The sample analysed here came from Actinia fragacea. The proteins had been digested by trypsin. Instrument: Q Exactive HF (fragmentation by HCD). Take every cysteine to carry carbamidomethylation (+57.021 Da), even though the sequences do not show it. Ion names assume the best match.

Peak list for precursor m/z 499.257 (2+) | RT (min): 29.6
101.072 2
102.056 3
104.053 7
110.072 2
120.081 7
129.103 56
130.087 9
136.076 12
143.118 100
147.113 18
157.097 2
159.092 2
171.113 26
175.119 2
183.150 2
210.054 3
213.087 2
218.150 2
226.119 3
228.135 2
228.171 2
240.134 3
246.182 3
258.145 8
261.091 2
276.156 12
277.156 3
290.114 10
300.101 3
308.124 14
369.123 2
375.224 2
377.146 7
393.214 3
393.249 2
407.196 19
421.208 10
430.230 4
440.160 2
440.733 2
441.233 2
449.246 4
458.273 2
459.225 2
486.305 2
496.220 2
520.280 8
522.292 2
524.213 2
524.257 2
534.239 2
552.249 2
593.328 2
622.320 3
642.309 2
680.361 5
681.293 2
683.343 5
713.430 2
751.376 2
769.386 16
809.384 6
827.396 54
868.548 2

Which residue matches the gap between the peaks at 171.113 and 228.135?
Gap 57.022: glycine (G), residue mass 57.021.

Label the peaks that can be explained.
mz,ion
147.113,y1+
276.156,y2+
407.196,y3+
520.280,y4+
683.343,y5+
827.396,y7+
171.113,b2+
228.135,b3+
129.103,y1-H2O+
130.087,y1-NH3+
258.145,y2-H2O+
809.384,y7-H2O+
143.118,a2+
157.097,internal VG
261.091,internal ME
277.156,internal YL
290.114,internal GSY-H2O
308.124,internal GSY
421.208,internal GSYL
102.056,imm. E
104.053,imm. M
136.076,imm. Y

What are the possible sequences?
1) AVGSYLMEK | 0.99
Probable second peptide in the scan: VKFNDFVK (2+, m/z 498.78): b2+ 228.171, y2+ 246.182, y3+ 393.249, y5+ 622.320, b6+ 751.376, y6+ 769.386